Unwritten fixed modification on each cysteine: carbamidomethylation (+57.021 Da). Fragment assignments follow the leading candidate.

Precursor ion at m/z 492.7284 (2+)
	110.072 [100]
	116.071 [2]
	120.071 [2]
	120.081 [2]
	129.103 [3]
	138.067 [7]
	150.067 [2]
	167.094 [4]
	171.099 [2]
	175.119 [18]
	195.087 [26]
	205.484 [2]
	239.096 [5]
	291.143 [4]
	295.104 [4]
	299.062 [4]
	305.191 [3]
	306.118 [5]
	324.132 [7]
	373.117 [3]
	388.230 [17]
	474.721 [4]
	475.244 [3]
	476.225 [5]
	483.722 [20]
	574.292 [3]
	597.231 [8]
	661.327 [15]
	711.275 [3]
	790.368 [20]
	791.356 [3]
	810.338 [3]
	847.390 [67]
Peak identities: immonium H = 110.07; a2 = 167.09; y1 = 175.12; b2 = 195.09; b3-H2O = 306.12; b3 = 324.13; y3 = 388.23; precursor-H2O 2+ = 483.72; y5 = 574.29; b6 = 597.23; y6 = 661.33; b7 = 711.28; y7 = 790.37; b8 = 810.34; y8 = 847.39
Rank 1: HGESADNVR
Reliability: 0.99
Mods: none | Elemental formula: C38H61N15O16 | Monoisotopic mass: 983.4421 Da | Precursor error: +0.2 ppm | Cleavages seen: 7 of 8 | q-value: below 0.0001 | Observed mass: 983.442 Da

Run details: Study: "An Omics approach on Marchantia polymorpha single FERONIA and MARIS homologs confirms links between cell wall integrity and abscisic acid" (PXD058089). The sample under study is from Marchantia polymorpha. Recorded for this sample: run type: fraction series; material: thallus with rhizoids; pooled conditions: Tak-1, Tak-2, Mpfer-1, Mpmri-1; extract: strong cation exchange fractionation; fraction: SCX fraction 8. Cleavage enzyme: trypsin. Mass spectrometer: Q Exactive Plus. Fragmentation method: HCD.